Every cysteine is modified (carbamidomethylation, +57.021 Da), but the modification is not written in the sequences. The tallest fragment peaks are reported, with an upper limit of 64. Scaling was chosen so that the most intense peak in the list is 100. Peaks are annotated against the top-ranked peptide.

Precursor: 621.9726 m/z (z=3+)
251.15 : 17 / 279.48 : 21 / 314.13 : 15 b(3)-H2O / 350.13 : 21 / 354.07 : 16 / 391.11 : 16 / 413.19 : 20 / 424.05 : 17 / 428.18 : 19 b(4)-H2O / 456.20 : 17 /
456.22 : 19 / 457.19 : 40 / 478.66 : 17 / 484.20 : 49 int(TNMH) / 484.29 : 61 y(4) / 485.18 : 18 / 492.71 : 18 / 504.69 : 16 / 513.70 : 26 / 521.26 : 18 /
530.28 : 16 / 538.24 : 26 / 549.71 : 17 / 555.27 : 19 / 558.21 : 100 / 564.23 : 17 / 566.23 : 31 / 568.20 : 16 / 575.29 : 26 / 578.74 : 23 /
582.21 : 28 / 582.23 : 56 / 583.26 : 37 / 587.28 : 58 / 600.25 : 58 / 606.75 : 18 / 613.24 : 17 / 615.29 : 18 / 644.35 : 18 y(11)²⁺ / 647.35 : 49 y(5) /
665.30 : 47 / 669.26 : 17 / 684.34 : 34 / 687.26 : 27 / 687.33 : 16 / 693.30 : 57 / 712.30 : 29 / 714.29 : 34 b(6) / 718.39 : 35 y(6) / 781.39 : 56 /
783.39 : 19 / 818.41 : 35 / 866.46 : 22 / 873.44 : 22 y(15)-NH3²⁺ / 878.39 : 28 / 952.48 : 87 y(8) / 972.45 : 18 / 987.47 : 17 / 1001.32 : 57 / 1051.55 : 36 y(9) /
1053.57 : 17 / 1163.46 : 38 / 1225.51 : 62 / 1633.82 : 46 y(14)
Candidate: TETNMHVVSFAYSHIK
Confidence in the match: near certain, 99%
Mods: none; Matched intensity: 24%; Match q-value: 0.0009; Order not fixed by the main ion series: T1-E2, T3-M5, S9-F10, S13-K16

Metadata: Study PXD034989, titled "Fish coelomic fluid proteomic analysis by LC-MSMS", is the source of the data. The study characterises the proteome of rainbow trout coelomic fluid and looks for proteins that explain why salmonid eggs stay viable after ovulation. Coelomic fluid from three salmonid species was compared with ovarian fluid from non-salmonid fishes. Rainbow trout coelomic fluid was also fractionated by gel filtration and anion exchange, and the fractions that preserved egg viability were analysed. Proteins were proteolysed with trypsin. Data acquired on timsTOF Pro.